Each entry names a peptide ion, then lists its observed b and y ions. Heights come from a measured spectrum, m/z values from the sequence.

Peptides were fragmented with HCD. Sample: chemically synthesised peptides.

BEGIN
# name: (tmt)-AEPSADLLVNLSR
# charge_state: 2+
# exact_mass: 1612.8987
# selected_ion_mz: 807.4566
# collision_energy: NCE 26
# m/z (Th)	Relative intensity	annotation
1184.663	1000	y11
430.250	950	b2
800.399	580	b6
814.515	580	y7
301.207	370	b1
1313.706	220	y12
175.119	170	y1
1026.567	150	b8
1125.635	120	b9
913.483	110	b7
1239.678	70	b10
1439.794	70	b12
489.278	60	y4
588.346	60	y5
929.541	60	y8
1087.611	50	y10
375.235	40	y3
685.372	40	b5
1000.579	40	y9
262.151	30	y2
527.303	30	b3
614.335	30	b4
701.430	30	y6
1352.762	30	b11
END

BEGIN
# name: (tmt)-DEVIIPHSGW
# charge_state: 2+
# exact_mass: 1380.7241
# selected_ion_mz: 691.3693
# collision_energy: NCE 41
# m/z (Th)	Relative intensity	annotation
686.392	1000	b4
573.308	930	b3
474.240	460	b2
799.476	320	b5
345.197	80	b1
205.097	40	y1
486.210	40	y4
583.262	30	y5
262.119	20	y2
END

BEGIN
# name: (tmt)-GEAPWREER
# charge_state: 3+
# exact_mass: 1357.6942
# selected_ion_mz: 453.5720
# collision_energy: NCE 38
# m/z (Th)	Relative intensity	annotation
487.271	1000	b3
416.234	740	b2
175.119	530	y1
304.162	500	y2
472.241	460	y7++
433.204	210	y3
463.756	180	b6++
592.799	140	b8++
528.277	130	b7++
436.722	110	y6++
287.192	90	b1
584.324	40	b4
536.762	30	y8++
770.403	30	b5
295.156	20	y4++
872.437	20	y6
END

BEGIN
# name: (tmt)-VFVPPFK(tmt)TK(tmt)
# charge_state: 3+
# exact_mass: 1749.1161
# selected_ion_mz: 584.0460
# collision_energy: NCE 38
# m/z (Th)	Relative intensity	annotation
588.381	1000	y6++
575.375	390	b3
476.307	320	b2
329.239	230	b1
477.323	120	y2
539.855	120	y5++
1175.755	110	y6
376.276	90	y1
637.915	90	y7++
711.450	60	y8++
1078.703	50	y5
637.407	30	b7++
417.794	20	y3++
834.581	20	y3
981.650	20	y4
491.328	10	y4++
687.931	10	b8++
END

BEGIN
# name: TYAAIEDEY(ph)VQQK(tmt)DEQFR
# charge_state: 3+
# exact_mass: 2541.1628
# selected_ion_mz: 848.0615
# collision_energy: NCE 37
# m/z (Th)	Relative intensity	annotation
265.118	1000	b2
336.155	860	b3
579.289	510	y4
175.119	380	y1
407.193	220	b4
889.919	220	y11++
947.433	210	y12++
825.398	200	y10++
1068.496	180	y14++
1011.954	150	y13++
654.349	140	y8++
694.315	140	y5
590.320	130	y7++
450.246	120	y3
703.883	120	y9++
1104.015	120	y15++
322.187	90	y2
526.290	70	y6++
1139.533	70	y16++
END

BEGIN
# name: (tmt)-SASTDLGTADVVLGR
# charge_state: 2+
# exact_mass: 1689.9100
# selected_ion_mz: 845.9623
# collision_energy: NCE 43
# m/z (Th)	Relative intensity	annotation
543.361	1000	y5
691.346	820	b5
175.119	410	y1
317.202	400	b1
1000.579	320	y10
1148.563	270	b10
388.239	240	b2
475.271	190	b3
804.430	190	b6
232.140	180	y2
861.452	170	b7
345.224	140	y3
444.293	140	y4
887.495	100	y9
576.319	80	b4
658.388	60	y6
729.425	50	y7
962.499	50	b8
1115.605	40	y11
1303.685	40	y13
830.473	30	y8
1033.536	30	b9
1216.653	30	y12
1247.632	30	b11
1374.722	30	y14
1516.806	30	b14
558.306	20	y11++
END

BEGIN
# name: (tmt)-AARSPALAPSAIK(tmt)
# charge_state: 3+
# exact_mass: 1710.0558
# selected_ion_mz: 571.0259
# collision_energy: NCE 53
# m/z (Th)	Relative intensity	annotation
376.276	1000	y1
301.207	591	b1
372.244	452	b2
264.676	430	b3++
392.237	280	b6++
489.360	280	y2
647.429	247	y4
560.397	183	y3
528.346	151	b3
448.779	140	b7++
783.467	129	b6
308.192	108	b4++
484.298	108	b8++
744.482	97	y5
712.430	86	b5
356.719	65	b5++
896.552	65	b7
532.824	43	b9++
615.378	43	b4
576.340	32	b10++
967.589	32	b8
1151.673	11	b10
END

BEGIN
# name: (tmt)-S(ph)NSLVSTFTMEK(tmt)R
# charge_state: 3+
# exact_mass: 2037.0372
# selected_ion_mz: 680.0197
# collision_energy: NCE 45
# m/z (Th)	Relative intensity	annotation
175.119	1000	y1
266.692	380	y2++
532.377	290	y2
1228.656	210	y8
893.508	150	y5
1327.724	130	y9
397.169	110	b1
598.244	110	b3
1040.576	110	y6
614.831	90	y8++
664.366	80	y9++
792.460	80	y4
1141.624	80	y7
331.213	70	y3++
447.257	70	y5++
520.792	60	y6++
571.315	50	y7++
810.396	50	b5
END

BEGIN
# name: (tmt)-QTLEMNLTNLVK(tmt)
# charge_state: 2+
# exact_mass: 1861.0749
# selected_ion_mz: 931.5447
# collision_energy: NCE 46
# m/z (Th)	Relative intensity	annotation
358.229	1000	b1
701.403	890	b4
459.276	770	b2
376.276	720	y1
572.361	420	b3
946.487	350	b6
832.444	270	b5
475.344	260	y2
702.410	120	y10++
588.428	100	y3
1059.571	60	b7
803.519	50	y5
916.603	20	y6
1160.618	20	b8
1274.661	20	b9
END

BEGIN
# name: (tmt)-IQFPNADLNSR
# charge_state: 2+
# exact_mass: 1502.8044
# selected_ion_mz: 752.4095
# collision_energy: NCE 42
# m/z (Th)	Relative intensity	annotation
471.313	1000	b2
489.278	950	y4
343.254	890	b1
175.119	470	y1
618.381	390	b3
262.151	170	y2
886.438	170	y8
376.194	110	y3
1015.541	80	b7
604.305	60	y5
829.477	60	b5
675.342	50	y6
1033.506	40	y9
789.385	30	y7
1161.565	30	y10
900.514	10	b6
END

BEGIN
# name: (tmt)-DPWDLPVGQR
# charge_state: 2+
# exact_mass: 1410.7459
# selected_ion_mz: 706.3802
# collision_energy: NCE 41
# m/z (Th)	Relative intensity	annotation
345.197	1000	b1
669.404	1000	y6
743.356	810	b4
1067.563	600	y9
175.119	300	y1
556.320	290	y5
856.440	210	b5
784.431	90	y7
442.250	80	b2
360.199	70	y3
628.329	60	b3
970.510	50	y8
303.178	30	y2
459.267	30	y4
953.493	30	b6
END